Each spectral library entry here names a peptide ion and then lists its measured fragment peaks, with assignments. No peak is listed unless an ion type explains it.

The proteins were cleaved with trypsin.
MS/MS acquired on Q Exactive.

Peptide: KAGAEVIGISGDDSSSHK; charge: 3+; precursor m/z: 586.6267
110.072/0.348 = imm. H
129.102/1.000 = y1-H2O
130.087/0.170 = y1-NH3
147.113/0.278 = y1
200.139/0.100 = b2
240.133/0.055 = b3-NH3
258.109/0.052 = internal-GAE
258.144/0.103 = internal-GIS
260.088/0.049 = internal-SGD
266.160/0.100 = y2-H2O
284.171/0.174 = y2
457.240/0.049 = b5
458.238/0.109 = y4
528.314/0.044 = a6
545.267/0.147 = y5
556.310/0.419 = b6
660.296/0.141 = y6
726.416/0.577 = b8
832.345/0.248 = y8
901.368/0.055 = y9-H2O
919.376/0.567 = y9
1089.476/0.133 = y11
Match confidence: 0.99